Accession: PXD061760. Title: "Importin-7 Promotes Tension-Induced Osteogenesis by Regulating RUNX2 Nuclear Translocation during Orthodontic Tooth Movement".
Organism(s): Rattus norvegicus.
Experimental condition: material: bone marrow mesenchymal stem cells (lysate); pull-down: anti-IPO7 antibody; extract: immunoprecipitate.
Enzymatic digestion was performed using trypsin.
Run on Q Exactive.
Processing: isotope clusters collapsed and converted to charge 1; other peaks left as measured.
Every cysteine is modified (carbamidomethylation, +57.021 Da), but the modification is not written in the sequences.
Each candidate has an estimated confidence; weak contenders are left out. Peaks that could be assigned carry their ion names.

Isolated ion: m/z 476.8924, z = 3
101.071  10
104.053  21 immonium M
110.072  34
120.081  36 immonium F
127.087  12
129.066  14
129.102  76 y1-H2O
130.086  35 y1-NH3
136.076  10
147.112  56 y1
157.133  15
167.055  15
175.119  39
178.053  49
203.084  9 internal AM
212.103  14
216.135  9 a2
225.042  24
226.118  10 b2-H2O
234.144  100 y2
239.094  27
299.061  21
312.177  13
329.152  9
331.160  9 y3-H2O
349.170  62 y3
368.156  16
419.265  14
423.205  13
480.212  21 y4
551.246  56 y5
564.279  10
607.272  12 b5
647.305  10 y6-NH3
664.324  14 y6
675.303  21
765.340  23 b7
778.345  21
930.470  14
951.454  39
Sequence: DKFTDSAIAMN[+0.9840]SK
Probability: 0.99
Mods: deamidation on N11
Formula: C60H97N15O23S
Error: -3.4 ppm
Share of listed intensity explained: 55%